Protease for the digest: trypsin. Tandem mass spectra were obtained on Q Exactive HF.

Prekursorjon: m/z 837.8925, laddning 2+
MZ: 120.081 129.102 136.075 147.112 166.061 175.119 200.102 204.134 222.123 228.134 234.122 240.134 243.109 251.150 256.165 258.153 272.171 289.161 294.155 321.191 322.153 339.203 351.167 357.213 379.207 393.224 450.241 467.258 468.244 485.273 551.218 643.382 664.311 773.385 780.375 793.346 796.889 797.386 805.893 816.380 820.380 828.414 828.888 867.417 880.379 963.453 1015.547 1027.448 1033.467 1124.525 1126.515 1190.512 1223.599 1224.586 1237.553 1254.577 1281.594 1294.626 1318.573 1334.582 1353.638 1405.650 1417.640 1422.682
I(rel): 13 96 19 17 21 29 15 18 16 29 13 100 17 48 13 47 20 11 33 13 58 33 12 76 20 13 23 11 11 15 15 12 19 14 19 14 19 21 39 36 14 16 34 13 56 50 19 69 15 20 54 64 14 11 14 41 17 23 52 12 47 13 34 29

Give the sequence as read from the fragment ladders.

The precursor is at m/z 837.8925, its charge is 2+, and its neutral mass is 1673.770 Da.

y series, C-terminal end first, starting from the mass of water plus a proton (19.018):
y1 175.119: +156.101 = R
y2 322.153: +147.034 = M(+15.99)
y4 551.218: +229.065 = possibly D + N (order not shown)
y5 664.311: +113.093 = L/I
y6 793.346: +129.035 = E
y7 880.379: +87.033 = S
y8 1027.448: +147.069 = F
y9 1190.512: +163.064 = Y
y10 1318.573: +128.061 = Q
y11 1417.640: +99.067 = V
End of the y ladder to MH+: 257.14 = possibly E + K, or R + T (order not shown)

Beginning at a proton (1.007), read the b ions from the N-terminus:
b ion 357.213: +356.206 = a gap that this step does not resolve
b ion 485.273: +128.060 = Q
b ion 1353.638: +868.365 = a gap that this step does not resolve
End of the b ladder to MH+ - H2O: 303.13 = possibly M(+15.99) + R (order not shown)

Combined: {257.14}VQYFSEL{229.065}M(ox)R. These steps give only the mass of each gap. Read L as L or I.

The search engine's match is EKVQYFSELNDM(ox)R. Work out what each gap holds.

Gap 257.14 -> EK (257.138)
Gap 229.065 -> ND (229.070)
The whole peptide comes to 1673.772 Da, against 1673.770 measured.

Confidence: firm
Labelled peaks: 175.119: y1, 322.153: y2, 551.218: y4, 664.311: y5, 793.346: y6, 880.379: y7, 1027.448: y8, 1190.512: y9, 1318.573: y10, 1417.640: y11, 357.213: b3, 485.273: b4, 1353.638: b11, 816.380: y7-CH4SO, 963.453: y8-CH4SO, 1126.515: y9-CH4SO, 1254.577: y10-CH4SO, 240.134: b2-H2O, 339.203: b3-H2O, 467.258: b4-H2O, 468.244: b4-NH3, 805.893: p-CH4SO++, 828.888: p-H2O++, 228.134: internal VQ, 120.081: immonium F, 136.075: immonium Y